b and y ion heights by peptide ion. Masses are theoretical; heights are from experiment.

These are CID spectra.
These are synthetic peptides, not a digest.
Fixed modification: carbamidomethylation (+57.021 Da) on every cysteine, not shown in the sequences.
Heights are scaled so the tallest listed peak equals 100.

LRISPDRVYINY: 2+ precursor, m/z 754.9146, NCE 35
BEGIN PEAKS
270.192 (12) "b2"
296.124 (6) "y2"
341.698 (1) "b6++"
383.277 (3) "b3"
409.208 (2) "y3"
414.224 (1) "y6++"
419.748 (12) "b7++"
469.283 (5) "b8++"
470.309 (6) "b4"
520.264 (1) "y8++"
550.814 (11) "b9++"
563.780 (2) "y9++"
567.361 (1) "b5"
572.271 (9) "y4"
607.356 (15) "b10++"
620.322 (3) "y10++"
664.378 (30) "b11++"
671.340 (1) "y5"
682.388 (100) "b6"
698.373 (7) "y11++"
827.441 (88) "y6"
838.489 (2) "b7"
937.558 (1) "b8"
942.468 (2) "y7"
1039.521 (15) "y8"
1100.621 (1) "b9"
1126.553 (15) "y9"
1213.705 (1) "b10"
1239.637 (32) "y10"
1327.748 (1) "b11"
END PEAKS

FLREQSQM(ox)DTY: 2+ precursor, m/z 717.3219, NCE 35
BEGIN PEAKS
261.160 (1) "b2"
283.129 (7) "y2"
337.685 (1) "b5++"
381.201 (1) "b6++"
398.156 (2) "y3"
417.261 (16) "b3"
445.230 (1) "b7++"
545.191 (11) "y4"
546.303 (9) "b4"
587.246 (1) "y9++"
626.785 (100) "b10++"
643.788 (1) "y10++"
673.250 (5) "y5"
674.362 (40) "b5"
760.282 (13) "y6"
761.394 (17) "b6"
889.453 (31) "b7"
1017.383 (7) "y8"
1036.488 (20) "b8"
1151.515 (15) "b9"
1173.484 (7) "y9"
1252.563 (2) "b10"
1286.568 (1) "y10"
END PEAKS

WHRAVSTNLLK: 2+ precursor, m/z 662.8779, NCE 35
BEGIN PEAKS
260.197 (10) "y2"
324.146 (8) "b2"
338.205 (1) "y6++"
369.196 (1) "b6++"
373.281 (4) "y3"
419.720 (2) "b7++"
423.258 (1) "y8++"
476.741 (54) "b8++"
480.247 (5) "b3"
487.324 (5) "y4"
501.309 (2) "y9++"
533.283 (100) "b9++"
551.284 (4) "b4"
569.838 (12) "y10++"
588.372 (6) "y5"
589.825 (77) "b10++"
650.352 (21) "b5"
675.404 (12) "y6"
737.384 (2) "b6"
774.472 (3) "y7"
838.432 (3) "b7"
845.509 (10) "y8"
952.475 (17) "b8"
1001.610 (9) "y9"
1065.559 (40) "b9"
1138.669 (1) "y10"
1178.643 (46) "b10"
END PEAKS

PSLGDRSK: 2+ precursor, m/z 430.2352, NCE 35
BEGIN PEAKS
147.113 (21) "y1"
185.092 (35) "b2"
234.145 (5) "y2"
253.140 (2) "y4++"
298.176 (8) "b3"
313.666 (3) "b6++"
338.193 (19) "y6++"
355.198 (6) "b4"
357.182 (8) "b7++"
381.709 (36) "y7++"
390.246 (43) "y3"
470.225 (32) "b5"
505.273 (10) "y4"
562.294 (80) "y5"
626.326 (9) "b6"
675.378 (100) "y6"
713.358 (49) "b7"
762.410 (57) "y7"
END PEAKS

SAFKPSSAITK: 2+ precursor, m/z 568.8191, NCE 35
BEGIN PEAKS
248.160 (8) "y2"
260.160 (1) "y5++"
266.150 (1) "b5++"
303.676 (1) "y6++"
306.145 (5) "b3"
309.666 (1) "b6++"
352.203 (1) "y7++"
361.245 (1) "y3"
416.250 (8) "y8++"
432.282 (2) "y4"
434.240 (2) "b4"
489.785 (14) "y9++"
495.766 (3) "b10++"
519.314 (1) "y5"
525.303 (3) "y10++"
531.293 (1) "b5"
606.346 (4) "y6"
618.325 (1) "b6"
703.398 (100) "y7"
705.357 (2) "b7"
776.394 (8) "b8"
831.493 (8) "y8"
889.478 (11) "b9"
978.562 (3) "y9"
990.525 (6) "b10"
1049.599 (1) "y10"
END PEAKS

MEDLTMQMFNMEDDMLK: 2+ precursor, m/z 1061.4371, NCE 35
BEGIN PEAKS
376.117 (12) "b3"
391.237 (4) "y3"
489.201 (5) "b4"
498.212 (1) "y8++"
506.264 (6) "y4"
571.746 (1) "y9++"
590.249 (13) "b5"
621.291 (17) "y5"
637.267 (1) "y10++"
701.296 (2) "y11++"
721.290 (16) "b6"
750.334 (27) "y6"
766.816 (3) "y12++"
817.340 (3) "y13++"
849.348 (26) "b7"
873.882 (4) "y14++"
881.374 (36) "y7"
931.396 (6) "y15++"
980.389 (28) "b8"
995.417 (70) "y8"
1127.457 (22) "b9"
1142.486 (92) "y9"
1241.500 (14) "b10"
1273.526 (100) "y10"
1372.540 (16) "b11"
1401.585 (71) "y11"
1501.583 (7) "b12"
1532.625 (53) "y12"
1616.610 (14) "b13"
1633.673 (40) "y13"
1731.637 (5) "b14"
1746.757 (4) "y14"
1861.784 (4) "y15"
1862.677 (5) "b15"
1975.761 (8) "b16"
END PEAKS

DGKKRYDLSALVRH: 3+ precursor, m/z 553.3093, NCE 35
BEGIN PEAKS
156.077 (2) "y1"
173.056 (1) "b2"
206.127 (1) "y3++"
215.126 (1) "b4++"
262.669 (6) "y4++"
293.177 (2) "b5++"
298.187 (4) "y5++"
301.151 (1) "b3"
312.178 (8) "y2"
341.703 (6) "y6++"
374.709 (41) "b6++"
398.245 (8) "y7++"
411.246 (41) "y3"
429.246 (1) "b4"
432.222 (91) "b7++"
455.759 (1) "y8++"
488.764 (47) "b8++"
524.330 (50) "y4"
532.280 (37) "b9++"
537.291 (2) "y9++"
567.799 (30) "b10++"
585.347 (1) "b5"
595.367 (47) "y5"
615.341 (30) "y10++"
624.341 (37) "b11++"
673.875 (15) "b12++"
679.389 (45) "y11++"
682.399 (55) "y6"
743.436 (19) "y12++"
748.410 (5) "b6"
751.926 (100) "b13++"
795.484 (51) "y7"
863.437 (8) "b7"
910.510 (2) "y8"
976.521 (3) "b8"
1063.553 (1) "b9"
1073.574 (1) "y9"
1134.590 (1) "b10"
1229.675 (1) "y10"
1247.674 (1) "b11"
1346.743 (1) "b12"
END PEAKS

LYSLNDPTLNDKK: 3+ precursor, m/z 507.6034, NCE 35
BEGIN PEAKS
147.113 (1) "y1"
195.621 (1) "y3++"
252.642 (1) "y4++"
275.208 (16) "y2"
277.155 (60) "b2"
309.184 (1) "y5++"
359.708 (1) "y6++"
364.187 (6) "b3"
390.235 (1) "y3"
408.235 (100) "y7++"
465.748 (3) "y8++"
477.271 (2) "b4"
579.312 (10) "y10++"
591.314 (1) "b5"
617.362 (3) "y5"
704.359 (67) "y12++"
706.341 (12) "b6"
718.409 (1) "y6"
803.393 (1) "b7"
815.462 (11) "y7"
904.441 (1) "b8"
930.489 (1) "y8"
1017.525 (1) "b9"
1044.532 (1) "y9"
1131.568 (1) "b10"
1157.616 (1) "y10"
1244.648 (1) "y11"
1246.595 (1) "b11"
END PEAKS

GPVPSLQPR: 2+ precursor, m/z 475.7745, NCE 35
BEGIN PEAKS
155.081 (9) "b2"
175.119 (1) "y1"
254.150 (22) "b3"
257.161 (1) "y4++"
272.172 (4) "y2"
349.203 (43) "y6++"
351.203 (1) "b4"
398.737 (7) "y7++"
400.230 (2) "y3"
438.235 (1) "b5"
447.264 (1) "y8++"
513.314 (2) "y4"
551.319 (2) "b6"
600.346 (4) "y5"
679.377 (3) "b7"
697.399 (100) "y6"
776.430 (1) "b8"
796.468 (3) "y7"
END PEAKS

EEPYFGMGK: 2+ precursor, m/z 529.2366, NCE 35
BEGIN PEAKS
204.134 (6) "y2"
259.092 (6) "b2"
270.136 (1) "y5++"
335.175 (2) "y3"
351.668 (1) "y6++"
356.145 (1) "b3"
392.196 (29) "y4"
400.194 (100) "y7++"
464.715 (1) "y8++"
539.265 (15) "y5"
666.277 (1) "b5"
702.328 (2) "y6"
723.298 (1) "b6"
799.381 (25) "y7"
854.339 (1) "b7"
911.360 (2) "b8"
928.423 (1) "y8"
END PEAKS

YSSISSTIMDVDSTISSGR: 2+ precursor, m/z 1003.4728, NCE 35
BEGIN PEAKS
319.172 (2) "y3"
338.135 (1) "b3"
406.204 (19) "y4"
451.219 (1) "b4"
461.235 (1) "y9++"
519.289 (6) "y5"
538.251 (2) "b5"
584.269 (1) "y11++"
620.336 (10) "y6"
625.283 (1) "b6"
691.335 (2) "y13++"
707.368 (23) "y7"
726.330 (2) "b7"
778.367 (1) "y15++"
822.395 (45) "y8"
834.909 (2) "y16++"
839.415 (7) "b8"
878.425 (3) "y17++"
921.464 (19) "y9"
921.941 (19) "y18++"
1036.491 (54) "y10"
1085.482 (10) "b10"
1167.531 (100) "y11"
1184.550 (5) "b11"
1280.615 (29) "y12"
1299.577 (8) "b12"
1381.663 (17) "y13"
1386.609 (3) "b13"
1468.695 (15) "y14"
1487.657 (2) "b14"
1555.727 (27) "y15"
1600.741 (3) "b15"
1687.773 (3) "b16"
1774.805 (1) "b17"
1831.827 (1) "b18"
1842.875 (1) "y18"
END PEAKS

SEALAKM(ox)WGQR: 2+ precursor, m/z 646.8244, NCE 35
BEGIN PEAKS
217.082 (19) "b2"
288.119 (39) "b3"
303.178 (3) "y2"
347.160 (1) "y5++"
360.199 (12) "y3"
374.189 (1) "b7++"
401.203 (11) "b4"
411.208 (4) "y6++"
446.727 (12) "y7++"
467.229 (1) "b8++"
472.240 (18) "b5"
495.739 (1) "b9++"
503.269 (21) "y8++"
538.787 (100) "y9++"
546.278 (31) "y4"
559.769 (1) "b10++"
600.335 (5) "b6"
603.308 (4) "y10++"
693.314 (47) "y5"
747.371 (9) "b7"
821.409 (52) "y6"
892.446 (59) "y7"
933.450 (6) "b8"
990.471 (3) "b9"
1005.530 (9) "y8"
1076.567 (4) "y9"
1118.530 (5) "b10"
END PEAKS

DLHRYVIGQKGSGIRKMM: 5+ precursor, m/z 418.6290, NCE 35
BEGIN PEAKS
150.058 (13) "y1"
183.592 (7) "b3++"
189.103 (1) "y4+++"
205.101 (1) "y3++"
229.118 (14) "b2"
229.119 (14) "b5+++"
261.643 (10) "b4++"
262.142 (5) "b6+++"
281.099 (4) "y2"
283.151 (2) "y4++"
299.836 (3) "b7+++"
318.843 (2) "b8+++"
336.521 (7) "y9+++"
339.693 (2) "y5++"
343.174 (23) "b5++"
361.530 (3) "b9+++"
366.177 (25) "b3"
368.204 (11) "y6++"
379.207 (24) "y10+++"
392.709 (100) "b6++"
398.214 (24) "y11+++"
409.194 (19) "y3"
411.720 (1) "y7++"
423.235 (5) "b11+++"
435.909 (20) "y12+++"
449.251 (19) "b7++"
452.246 (1) "b12+++"
468.932 (26) "y13+++"
471.253 (15) "b13+++"
477.761 (30) "b8++"
504.278 (35) "y9++"
522.278 (20) "b4"
523.286 (32) "y14+++"
541.791 (16) "b9++"
560.981 (8) "b15+++"
565.295 (15) "y4"
568.307 (4) "y10++"
575.320 (3) "y15+++"
596.818 (17) "y11++"
603.680 (11) "b16+++"
605.838 (4) "b10++"
634.349 (1) "b11++"
647.360 (1) "b17+++"
653.360 (21) "y12++"
658.701 (5) "y17+++"
678.379 (1) "y5"
685.342 (6) "b5"
702.894 (2) "y13++"
706.376 (1) "b13++"
735.400 (3) "y6"
762.918 (1) "b14++"
784.410 (10) "b6"
784.426 (10) "y14++"
822.432 (1) "y7"
862.477 (1) "y15++"
879.454 (3) "y8"
897.494 (4) "b7"
954.516 (2) "b8"
970.536 (1) "b17++"
987.548 (1) "y17++"
1007.549 (1) "y9"
1082.574 (1) "b9"
1210.669 (1) "b10"
END PEAKS

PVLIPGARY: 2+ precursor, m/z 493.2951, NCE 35
BEGIN PEAKS
182.081 (1) "y1"
197.128 (14) "b2"
282.150 (1) "y5++"
310.213 (32) "b3"
338.182 (1) "y2"
395.235 (23) "y7++"
402.758 (2) "b8++"
409.219 (1) "y3"
423.297 (43) "b4"
444.769 (1) "y8++"
466.241 (2) "y4"
520.349 (1) "b5"
563.294 (100) "y5"
577.371 (1) "b6"
648.408 (1) "b7"
676.378 (15) "y6"
789.462 (35) "y7"
804.509 (1) "b8"
888.530 (1) "y8"
END PEAKS